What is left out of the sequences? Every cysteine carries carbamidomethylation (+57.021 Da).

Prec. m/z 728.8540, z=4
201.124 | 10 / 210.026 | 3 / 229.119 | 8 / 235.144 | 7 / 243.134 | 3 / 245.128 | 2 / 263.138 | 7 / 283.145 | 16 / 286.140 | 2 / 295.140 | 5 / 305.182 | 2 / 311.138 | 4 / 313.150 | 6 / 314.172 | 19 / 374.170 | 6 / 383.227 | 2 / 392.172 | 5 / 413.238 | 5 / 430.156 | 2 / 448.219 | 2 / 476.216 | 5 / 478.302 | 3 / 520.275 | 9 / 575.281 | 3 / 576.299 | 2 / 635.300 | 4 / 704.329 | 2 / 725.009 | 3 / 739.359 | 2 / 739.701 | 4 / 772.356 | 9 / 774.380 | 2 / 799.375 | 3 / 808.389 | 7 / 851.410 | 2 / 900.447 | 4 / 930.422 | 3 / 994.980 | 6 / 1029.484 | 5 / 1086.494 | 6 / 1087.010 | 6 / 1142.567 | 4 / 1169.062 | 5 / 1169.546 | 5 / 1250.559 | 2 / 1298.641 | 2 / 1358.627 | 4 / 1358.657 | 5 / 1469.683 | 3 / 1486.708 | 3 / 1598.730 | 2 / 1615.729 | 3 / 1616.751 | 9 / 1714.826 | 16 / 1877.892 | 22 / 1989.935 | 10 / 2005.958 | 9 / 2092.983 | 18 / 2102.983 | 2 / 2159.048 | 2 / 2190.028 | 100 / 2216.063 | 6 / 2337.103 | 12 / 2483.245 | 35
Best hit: AIEVYFPSQYVEQSELEKHDGASTGK
Confidence in the match: 99%
Runners-up: n/a
Modified residues: none | Chemical formula: C129H194N32O45 | Calculated monoisotopic mass: 2911.3876 Da | Share of listed intensity explained: 76% | Backbone bonds with an ion: 18 of 25 | Residues whose order the peaks leave open: A1-E3, S14-E15, G21-S23, T24-K26
Ions assigned: 2190.028 = y20; 1877.892 = y17; 314.172 = b3; 2092.983 = y19; 283.145 = int(YF-CO); 1714.826 = y16; 2337.103 = y21; 201.124 = int(EV-CO); 772.356 = y8; 520.275 = y6; 2005.958 = y18; 229.119 = int(EV); 808.389 = y15++; 235.144 = int(VY-CO); 263.138 = int(VY); 313.150 = int(PSQ); 994.980 = y18-NH3++; 1086.494 = y20-H2O++; 1087.010 = y20-NH3++; 476.216 = int(PSQY); 1029.484 = y10; 295.140 = int(PSQ-H2O); 1358.657 = y13; 413.238 = b4; 1169.062 = y21++; 1142.567 = y11; 900.447 = y9; 635.300 = y7; 311.138 = int(YF); 1615.729 = y15; 1469.683 = y14-NH3; 1486.708 = y14; 799.375 = y15-H2O++; 575.281 = int(PSQYV); 243.134 = int(IE); 704.329 = int(PSQYVE); 576.299 = b5; 305.182 = y3; 245.128 = int(FP); 1598.730 = y15-NH3

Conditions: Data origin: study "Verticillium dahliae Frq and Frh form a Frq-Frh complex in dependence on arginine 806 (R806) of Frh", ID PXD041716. Species of origin: Verticillium dahliae JR2. Sample details: strain: JR2; material: mycelium; medium: simulated xylem medium; time: 2 days; extract: GFP pull-down eluate. Peptides were produced with trypsin as the protease. The data come from Q Exactive HF. Multiply charged fragments may be listed at their singly charged m/z, since the data were charge-deconvoluted.